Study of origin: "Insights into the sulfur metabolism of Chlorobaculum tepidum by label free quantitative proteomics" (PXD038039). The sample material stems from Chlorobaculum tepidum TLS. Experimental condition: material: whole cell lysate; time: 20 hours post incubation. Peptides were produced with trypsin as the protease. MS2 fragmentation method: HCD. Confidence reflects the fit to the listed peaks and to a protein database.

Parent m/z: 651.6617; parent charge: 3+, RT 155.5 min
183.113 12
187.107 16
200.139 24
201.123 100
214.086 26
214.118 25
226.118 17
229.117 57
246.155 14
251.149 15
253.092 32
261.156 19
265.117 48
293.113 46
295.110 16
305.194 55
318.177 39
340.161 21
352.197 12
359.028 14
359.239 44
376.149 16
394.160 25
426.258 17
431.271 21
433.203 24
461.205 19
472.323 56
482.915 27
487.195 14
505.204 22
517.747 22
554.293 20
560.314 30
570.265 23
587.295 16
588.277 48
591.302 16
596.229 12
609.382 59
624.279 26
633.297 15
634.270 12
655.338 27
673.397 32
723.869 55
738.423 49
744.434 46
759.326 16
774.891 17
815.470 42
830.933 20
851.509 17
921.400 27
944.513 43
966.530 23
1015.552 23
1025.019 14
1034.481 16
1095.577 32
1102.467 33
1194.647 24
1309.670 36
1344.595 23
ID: YETLHDVEDIEHILAR 99%
Modified residues: none | Formula: C86H133N23O29 | Error: -0.4 ppm | Share of listed intensity explained: 54% | Backbone bonds with an ion: 13 of 15 | From protein: Acetolactate synthase (ilvB, Q8KER5) | Species: Chlorobaculum tepidum | Neutral mass: 1951.963 Da | Stretches of unproven order: Y1-E2, A15-R16
Annotated peaks:
* 201.123 = int. VE-CO
* 229.117 = int. VE
* 246.155 = y2
* 251.149 = int. LH
* 253.092 = int. HD
* 265.117 = a2
* 293.113 = b2
* 305.194 = y5^2+
* 352.197 = int. TLH
* 359.239 = y3
* 376.149 = b3-H2O
* 394.160 = b3
* 426.258 = y7^2+
* 472.323 = y4
* 554.293 = y14^3+
* 609.382 = y5
* 655.338 = y11^2+
* 723.869 = y12^2+
* 738.423 = y6
* 759.326 = b6
* 830.933 = y14^2+
* 851.509 = y7
* 966.530 = y8
* 1095.577 = y9
* 1102.467 = b9
* 1194.647 = y10
* 1309.670 = y11
* 1344.595 = b11